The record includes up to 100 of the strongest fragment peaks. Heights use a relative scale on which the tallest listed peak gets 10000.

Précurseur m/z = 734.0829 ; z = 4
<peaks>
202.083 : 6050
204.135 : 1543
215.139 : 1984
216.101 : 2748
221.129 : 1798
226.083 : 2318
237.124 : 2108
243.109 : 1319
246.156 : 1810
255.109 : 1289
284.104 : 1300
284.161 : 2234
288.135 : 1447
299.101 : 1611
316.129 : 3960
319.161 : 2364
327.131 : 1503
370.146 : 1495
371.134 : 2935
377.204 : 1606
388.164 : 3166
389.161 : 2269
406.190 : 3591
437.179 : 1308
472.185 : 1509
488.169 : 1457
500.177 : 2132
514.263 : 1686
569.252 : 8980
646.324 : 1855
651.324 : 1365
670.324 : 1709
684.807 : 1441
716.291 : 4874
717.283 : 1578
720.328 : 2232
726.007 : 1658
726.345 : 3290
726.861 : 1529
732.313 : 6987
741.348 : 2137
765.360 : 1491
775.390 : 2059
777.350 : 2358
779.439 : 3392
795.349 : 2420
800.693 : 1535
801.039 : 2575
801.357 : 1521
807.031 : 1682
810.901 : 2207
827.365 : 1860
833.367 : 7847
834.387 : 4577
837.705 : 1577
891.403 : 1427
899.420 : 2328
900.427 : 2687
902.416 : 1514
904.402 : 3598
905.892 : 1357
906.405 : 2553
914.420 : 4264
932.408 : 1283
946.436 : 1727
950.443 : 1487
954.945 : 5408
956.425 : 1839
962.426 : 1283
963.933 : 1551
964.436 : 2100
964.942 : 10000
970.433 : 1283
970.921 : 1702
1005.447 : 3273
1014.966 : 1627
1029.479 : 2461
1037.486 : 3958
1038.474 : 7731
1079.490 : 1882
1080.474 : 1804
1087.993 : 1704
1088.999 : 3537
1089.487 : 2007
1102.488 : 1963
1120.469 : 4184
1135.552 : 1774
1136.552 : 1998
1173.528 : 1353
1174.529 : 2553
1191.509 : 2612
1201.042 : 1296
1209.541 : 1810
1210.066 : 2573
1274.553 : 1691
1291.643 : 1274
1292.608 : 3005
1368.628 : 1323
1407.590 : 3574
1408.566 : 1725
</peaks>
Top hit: SNWEAGNTFT(+27.99)C(+57.02)SVLHEGLHNHHTEK
Probability: 65%
Competing matches: SNWEAGNTFTC(+57.02)S(+27.99)VLHEGLHNHHTEK, probability 15%
Neutral mass: 2932.302 Da
Fragment matches, taking the likeliest candidate: y3+ at 377.204; y4+ at 514.263; y5+ at 651.324; y6+ at 765.360; y7+ at 902.416; y15++ at 899.420; y16++ at 963.933; y17++ at 1037.486; y18++ at 1087.993; y20++ at 1173.528; b2+ at 202.083; b3+ at 388.164; y14-NH3++ at 810.901; y16-H2O++ at 954.945; y18-NH3++ at 1079.490; b3-H2O+ at 370.146; b3-NH3+ at 371.134; b4-NH3+ at 500.177; y16++ isotope at 964.436

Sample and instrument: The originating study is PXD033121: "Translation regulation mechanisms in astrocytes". The sample was taken from Mus musculus. Proteins were subjected to digestion with trypsin. Instrument: Q Exactive HF, HCD.